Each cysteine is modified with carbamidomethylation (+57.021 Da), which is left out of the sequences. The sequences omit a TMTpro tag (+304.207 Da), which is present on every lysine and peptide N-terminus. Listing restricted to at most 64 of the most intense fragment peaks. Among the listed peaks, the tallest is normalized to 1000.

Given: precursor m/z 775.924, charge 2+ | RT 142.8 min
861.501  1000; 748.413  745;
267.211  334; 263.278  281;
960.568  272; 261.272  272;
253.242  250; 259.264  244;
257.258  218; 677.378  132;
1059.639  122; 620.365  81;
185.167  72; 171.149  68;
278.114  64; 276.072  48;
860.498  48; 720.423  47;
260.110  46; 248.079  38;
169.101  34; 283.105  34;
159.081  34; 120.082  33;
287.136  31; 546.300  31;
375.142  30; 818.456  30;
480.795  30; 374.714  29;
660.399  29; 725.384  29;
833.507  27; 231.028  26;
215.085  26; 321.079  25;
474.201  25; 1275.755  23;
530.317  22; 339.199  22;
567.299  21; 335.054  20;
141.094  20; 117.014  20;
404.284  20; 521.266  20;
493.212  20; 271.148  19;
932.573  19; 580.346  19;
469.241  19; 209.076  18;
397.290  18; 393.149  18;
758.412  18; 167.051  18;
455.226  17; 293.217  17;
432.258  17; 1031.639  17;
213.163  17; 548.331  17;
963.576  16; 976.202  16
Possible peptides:
* VTDGALVVVDCV (confident)
Modifications: only the fixed ones; Elemental formula: C61[13C]7H116N14[15N]2O22S; Backbone bonds with an ion: 9 of 11; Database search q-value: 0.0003; Order taken from the database: T2-D3, C11-V12
Fragment matches: y2+ 278.114, y3+ 393.149, b1+ 404.284, y4-H2O+ 474.201, b3+ 620.365, b4+ 677.378, a5+ 720.423, b5+ 748.413, a6+ 833.507, b6+ 861.501, a7+ 932.573, b7+ 960.568, a8+ 1031.639, b8+ 1059.639

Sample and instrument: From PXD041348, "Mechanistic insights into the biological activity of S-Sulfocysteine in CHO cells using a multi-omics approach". The sample is from Cricetulus griseus. Sample details: run type: fraction series; strain: CHO-K1 GS; material: cells; extract: tryptic peptides, high pH reversed-phase fraction; fraction: fraction 2. Proteins were proteolysed with trypsin. Spectra from timsTOF Pro.